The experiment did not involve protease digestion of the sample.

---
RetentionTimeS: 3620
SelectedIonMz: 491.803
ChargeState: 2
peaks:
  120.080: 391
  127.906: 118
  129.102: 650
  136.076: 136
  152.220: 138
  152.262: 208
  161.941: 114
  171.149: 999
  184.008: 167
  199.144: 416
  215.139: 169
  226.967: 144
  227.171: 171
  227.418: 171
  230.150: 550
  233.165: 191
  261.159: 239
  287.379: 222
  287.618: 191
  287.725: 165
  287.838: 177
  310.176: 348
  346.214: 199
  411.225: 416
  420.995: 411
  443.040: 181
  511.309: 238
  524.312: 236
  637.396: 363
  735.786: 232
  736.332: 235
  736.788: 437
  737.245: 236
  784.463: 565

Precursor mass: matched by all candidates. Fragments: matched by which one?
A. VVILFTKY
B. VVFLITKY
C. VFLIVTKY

(B)

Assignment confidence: firm
Fragment annotation:
120.080 → imm(F)
136.076 → imm(Y)
171.149 → a2
199.144 → b2
215.139 → int(IT)
230.150 → int(TK)
233.165 → int(FL-CO)
261.159 → int(FL)
310.176 → y2
346.214 → b3
411.225 → y3
524.312 → y4
637.396 → y5
784.463 → y6